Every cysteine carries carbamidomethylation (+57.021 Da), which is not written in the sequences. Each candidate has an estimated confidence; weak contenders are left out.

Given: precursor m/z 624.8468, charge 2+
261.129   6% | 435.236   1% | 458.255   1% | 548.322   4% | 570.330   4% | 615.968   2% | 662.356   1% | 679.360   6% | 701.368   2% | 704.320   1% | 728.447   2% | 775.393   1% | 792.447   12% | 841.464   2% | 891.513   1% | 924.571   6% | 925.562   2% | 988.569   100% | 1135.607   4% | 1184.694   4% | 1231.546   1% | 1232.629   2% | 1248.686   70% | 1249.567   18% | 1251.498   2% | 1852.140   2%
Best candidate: LM[+15.9949]PVIMIIM[+15.9949]R 99%
Calculated mass: 1247.6804 Da
Bond coverage: 7 of 9
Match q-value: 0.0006
Protein: Glutamine--fructose-6-phosphate aminotransferase [isomerizing] 1 (Gfpt1, P47856)
Organism: Mus musculus
Observed mass: 1247.679 Da
Residues whose order the peaks leave open: I8-R10
Assigned peaks:
261.129   6% [b2+] | 435.236   1% [y3+] | 458.255   1% [n/a] | 548.322   4% [y4+] | 570.330   4% [b5+] | 615.968   2% [n/a] | 662.356   1% [n/a] | 679.360   6% [y5+] | 701.368   2% [b6+] | 704.320   1% [n/a] | 728.447   2% [y6-CH4SO+] | 775.393   1% [n/a] | 792.447   12% [y6+] | 841.464   2% [n/a] | 891.513   1% [y7+] | 924.571   6% [y8-CH4SO+] | 925.562   2% [n/a] | 988.569   100% [y8+] | 1135.607   4% [y9+] | 1184.694   4% [n/a] | 1231.546   1% [n/a] | 1232.629   2% [n/a] | 1248.686   70% [p+] | 1249.567   18% [n/a] | 1251.498   2% [n/a] | 1852.140   2% [n/a]

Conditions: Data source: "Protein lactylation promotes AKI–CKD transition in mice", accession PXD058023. This one is from Mus musculus. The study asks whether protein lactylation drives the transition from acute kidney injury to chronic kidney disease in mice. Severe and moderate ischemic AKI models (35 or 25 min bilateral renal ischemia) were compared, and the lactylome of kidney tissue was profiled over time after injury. Protein digestion was performed with trypsin. Instrument = timsTOF Pro. These are deconvoluted peaks, so an ion of higher charge, the precursor included, can appear at its 1+ m/z.